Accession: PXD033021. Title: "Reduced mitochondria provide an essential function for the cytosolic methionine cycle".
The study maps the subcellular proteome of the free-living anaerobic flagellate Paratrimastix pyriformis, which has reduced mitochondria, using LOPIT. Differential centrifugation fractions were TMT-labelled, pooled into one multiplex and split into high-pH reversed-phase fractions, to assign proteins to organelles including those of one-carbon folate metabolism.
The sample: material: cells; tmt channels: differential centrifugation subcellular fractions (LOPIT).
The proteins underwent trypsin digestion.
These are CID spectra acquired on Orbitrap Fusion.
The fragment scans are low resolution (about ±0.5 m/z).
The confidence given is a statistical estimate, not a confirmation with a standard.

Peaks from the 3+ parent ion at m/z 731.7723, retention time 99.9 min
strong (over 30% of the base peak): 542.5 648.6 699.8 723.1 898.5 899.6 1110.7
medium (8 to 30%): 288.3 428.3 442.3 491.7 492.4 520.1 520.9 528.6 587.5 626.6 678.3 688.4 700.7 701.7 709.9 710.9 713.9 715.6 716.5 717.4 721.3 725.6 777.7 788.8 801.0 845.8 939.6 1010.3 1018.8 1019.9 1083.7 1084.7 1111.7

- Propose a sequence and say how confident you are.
  [+229.1629]-K[+229.1629]PAQVTPDPIAISELR
Probability: 0.99

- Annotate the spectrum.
  y2 = 288.3; b4(2+) = 442.3; b6(2+) = 542.5; b1 = 587.5; b8(2+) = 648.6; y6 = 688.4; y13-18(2+) = 710.9; b12(2+) = 845.8; y8 = 898.5; y8 iso1 = 899.6; b15(2+) = 1010.3; b6 = 1083.7; y10 = 1110.7; y10 iso1 = 1111.7

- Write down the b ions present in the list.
  b1, b4, b6, b8, b12 and b15.

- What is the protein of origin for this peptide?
  Cilia- and flagella-associated protein 157 (PAPYR_6818, A0ABQ8UEL0), residues 16 to 31.

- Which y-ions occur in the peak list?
  y2, y6, y8 and y10.

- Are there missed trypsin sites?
  Missed cleavages: none.